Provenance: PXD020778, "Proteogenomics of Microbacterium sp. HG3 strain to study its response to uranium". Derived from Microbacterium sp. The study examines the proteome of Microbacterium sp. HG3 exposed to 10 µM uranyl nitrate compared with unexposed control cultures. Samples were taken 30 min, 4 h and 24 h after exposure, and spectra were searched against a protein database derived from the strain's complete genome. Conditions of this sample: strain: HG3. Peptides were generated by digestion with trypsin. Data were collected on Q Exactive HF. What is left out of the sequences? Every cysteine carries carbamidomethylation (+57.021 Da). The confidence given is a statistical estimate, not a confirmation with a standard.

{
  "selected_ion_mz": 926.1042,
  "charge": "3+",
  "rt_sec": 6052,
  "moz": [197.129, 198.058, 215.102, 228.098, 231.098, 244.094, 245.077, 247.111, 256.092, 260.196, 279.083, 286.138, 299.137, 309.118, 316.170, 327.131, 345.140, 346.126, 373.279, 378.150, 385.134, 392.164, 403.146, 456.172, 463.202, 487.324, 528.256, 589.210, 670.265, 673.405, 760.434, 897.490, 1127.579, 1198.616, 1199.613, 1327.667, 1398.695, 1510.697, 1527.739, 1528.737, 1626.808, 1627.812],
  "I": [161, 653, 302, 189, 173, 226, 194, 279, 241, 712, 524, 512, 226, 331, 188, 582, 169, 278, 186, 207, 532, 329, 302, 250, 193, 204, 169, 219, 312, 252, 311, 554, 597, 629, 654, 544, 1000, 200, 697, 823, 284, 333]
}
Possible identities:
* ADGTEDVAIM[Oxidation]MVEAEATEHSWNLIK - low
* ADGTEDVAIMM[Oxidation]VEAEATEHSWNLIK - very low
Precursor neutral mass: 2775.291 Da
Peak labels, taking the likeliest candidate: y2 260.196, y3 373.279, y4 487.324, y5 673.405, y6 760.434, y7 897.490, y9 1127.579, y10 1198.616, y11 1327.667, y12 1398.695, y13 1527.739, y14 1626.808, b3 244.094, b4 345.140, b6 589.210, y13-NH3 1510.697, b4-H2O 327.131, b5-H2O 456.172, b7-H2O 670.265, int. DV 215.102, int. TE 231.098, int. ED 245.077, int. M[Oxidation]M 279.083, int. DVA 286.138, int. TED 346.126, int. M[Oxidation]MV 378.150, int. IM[Oxidation]M 392.164, int. DGTE 403.146, int. AIM[Oxidation]M 463.202, y10+i 1199.613, y13+i 1528.737, y14+i 1627.812